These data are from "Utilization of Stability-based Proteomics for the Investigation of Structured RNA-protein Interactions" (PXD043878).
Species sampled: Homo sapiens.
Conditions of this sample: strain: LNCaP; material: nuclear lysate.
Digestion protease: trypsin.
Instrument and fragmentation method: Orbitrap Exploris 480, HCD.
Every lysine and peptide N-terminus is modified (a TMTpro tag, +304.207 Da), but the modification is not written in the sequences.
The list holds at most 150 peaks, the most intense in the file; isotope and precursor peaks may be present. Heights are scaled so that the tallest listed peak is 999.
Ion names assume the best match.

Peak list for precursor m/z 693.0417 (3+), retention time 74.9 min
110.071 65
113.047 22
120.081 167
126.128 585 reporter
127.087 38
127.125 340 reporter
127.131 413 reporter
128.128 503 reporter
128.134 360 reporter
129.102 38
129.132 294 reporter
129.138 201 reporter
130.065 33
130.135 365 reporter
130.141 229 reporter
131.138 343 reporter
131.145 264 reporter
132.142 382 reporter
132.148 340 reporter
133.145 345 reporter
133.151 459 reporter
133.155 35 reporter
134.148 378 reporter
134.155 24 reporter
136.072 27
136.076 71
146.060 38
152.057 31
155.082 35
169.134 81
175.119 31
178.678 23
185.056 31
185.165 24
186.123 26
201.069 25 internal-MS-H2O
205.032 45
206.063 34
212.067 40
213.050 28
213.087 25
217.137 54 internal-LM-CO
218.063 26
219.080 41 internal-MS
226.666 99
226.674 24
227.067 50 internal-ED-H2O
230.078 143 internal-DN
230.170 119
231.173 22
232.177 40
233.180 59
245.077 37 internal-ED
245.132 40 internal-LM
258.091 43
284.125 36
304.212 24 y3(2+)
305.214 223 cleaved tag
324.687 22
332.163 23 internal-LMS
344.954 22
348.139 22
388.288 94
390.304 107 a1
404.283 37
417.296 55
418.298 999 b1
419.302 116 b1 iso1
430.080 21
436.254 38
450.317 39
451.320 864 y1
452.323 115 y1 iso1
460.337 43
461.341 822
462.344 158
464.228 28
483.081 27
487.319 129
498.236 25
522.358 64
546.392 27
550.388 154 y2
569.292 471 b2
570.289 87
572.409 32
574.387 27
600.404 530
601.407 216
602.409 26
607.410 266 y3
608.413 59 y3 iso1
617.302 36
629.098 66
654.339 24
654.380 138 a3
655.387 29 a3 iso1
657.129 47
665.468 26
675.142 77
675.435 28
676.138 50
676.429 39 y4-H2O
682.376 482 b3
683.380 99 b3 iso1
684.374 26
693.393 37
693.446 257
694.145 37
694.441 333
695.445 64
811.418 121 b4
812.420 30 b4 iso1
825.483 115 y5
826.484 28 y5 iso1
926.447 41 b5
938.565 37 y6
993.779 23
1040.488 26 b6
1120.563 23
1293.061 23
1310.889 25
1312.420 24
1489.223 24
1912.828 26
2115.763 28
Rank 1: IC[Trioxidation]LEDNVLMSGVK
How sure: 0.90
Mass error: -2.9 ppm; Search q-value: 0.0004; Neutral mass: 2076.103 Da; Residues the ladder does not order: M9-S10